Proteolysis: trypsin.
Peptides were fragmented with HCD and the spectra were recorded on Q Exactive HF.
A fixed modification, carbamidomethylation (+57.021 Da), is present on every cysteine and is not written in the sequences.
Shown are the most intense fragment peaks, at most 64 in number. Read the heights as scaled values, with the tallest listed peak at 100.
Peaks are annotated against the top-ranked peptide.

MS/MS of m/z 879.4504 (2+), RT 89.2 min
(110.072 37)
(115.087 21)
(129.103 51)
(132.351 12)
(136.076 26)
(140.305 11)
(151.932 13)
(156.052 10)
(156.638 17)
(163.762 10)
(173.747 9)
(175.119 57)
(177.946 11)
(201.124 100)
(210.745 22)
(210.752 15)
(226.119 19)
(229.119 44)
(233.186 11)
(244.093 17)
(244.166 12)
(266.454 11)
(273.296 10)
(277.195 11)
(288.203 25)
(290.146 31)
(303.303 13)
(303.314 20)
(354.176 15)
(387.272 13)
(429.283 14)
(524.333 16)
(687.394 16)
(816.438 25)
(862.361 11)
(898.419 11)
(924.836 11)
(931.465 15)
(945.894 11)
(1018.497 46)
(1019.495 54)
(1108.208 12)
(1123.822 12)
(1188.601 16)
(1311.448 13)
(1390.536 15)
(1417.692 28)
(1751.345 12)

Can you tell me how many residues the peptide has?
The peptide is 16 residues long.

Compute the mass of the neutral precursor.
1756.886 Da, calculated as (m/z − 1.00728) × 2.

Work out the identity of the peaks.
175.119: y1 +R
288.203: y2 +I
387.272: y3 +V
524.333: y4 +H
687.394: y5 +Y
816.438: y6 +E
931.465: y7 +D
1018.497: y8 +S
1188.601: y10 +GI
229.119: b2 +DI
201.124: a2
110.072: immonium H
136.076: immonium Y
1019.495: y8 isotope

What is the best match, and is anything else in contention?
DILGGNGISDEYHVIR
Posterior probability: 0.99